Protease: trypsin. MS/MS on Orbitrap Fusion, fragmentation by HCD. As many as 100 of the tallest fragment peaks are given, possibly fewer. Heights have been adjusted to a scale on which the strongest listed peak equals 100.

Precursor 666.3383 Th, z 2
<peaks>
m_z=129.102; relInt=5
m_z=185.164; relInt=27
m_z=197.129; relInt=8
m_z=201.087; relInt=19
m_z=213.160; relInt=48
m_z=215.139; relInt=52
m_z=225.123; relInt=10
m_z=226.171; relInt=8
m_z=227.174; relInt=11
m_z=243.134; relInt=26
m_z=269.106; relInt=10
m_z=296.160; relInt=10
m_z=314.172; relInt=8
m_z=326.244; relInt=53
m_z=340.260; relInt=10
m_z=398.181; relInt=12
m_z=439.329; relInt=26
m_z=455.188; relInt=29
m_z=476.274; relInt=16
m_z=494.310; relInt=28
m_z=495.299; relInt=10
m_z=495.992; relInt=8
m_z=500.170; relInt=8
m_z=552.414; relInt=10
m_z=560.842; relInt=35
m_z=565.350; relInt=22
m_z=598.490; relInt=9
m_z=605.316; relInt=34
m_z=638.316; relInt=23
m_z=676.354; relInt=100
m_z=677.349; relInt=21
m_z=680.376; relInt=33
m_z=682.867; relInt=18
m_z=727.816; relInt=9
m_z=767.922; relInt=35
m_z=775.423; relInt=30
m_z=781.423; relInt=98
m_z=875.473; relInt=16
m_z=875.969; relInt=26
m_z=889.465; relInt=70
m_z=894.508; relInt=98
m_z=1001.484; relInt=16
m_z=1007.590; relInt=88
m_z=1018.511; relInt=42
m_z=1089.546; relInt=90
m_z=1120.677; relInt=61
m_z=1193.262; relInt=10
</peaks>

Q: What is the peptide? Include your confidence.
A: ELAENVAESLEK
Chance of being right: 99%

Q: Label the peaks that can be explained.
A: y4 = 476.27 | y5 = 605.32 | y6 = 676.35 | y7 = 775.42 | y8 = 889.47 | y9 = 1018.51 | y10 = 1089.55 | b2 = 243.13 | b3 = 314.17 | y1-18 = 129.10 | y9-17 = 1001.48 | b2-18 = 225.12 | b3-18 = 296.16 | b6-18 = 638.32 | a2 = 215.14
Further peaks fit a co-eluting peptide: LVILLTDAPHIK, 2+, precursor 666.92. Ions: b2 = 213.16 | b3 = 326.24 | b4 = 439.33 | y4 = 494.31 | b5 = 552.41 | y5 = 565.35 | y6 = 680.38 | y7 = 781.42 | y8 = 894.51 | y9 = 1007.59 | y10 = 1120.68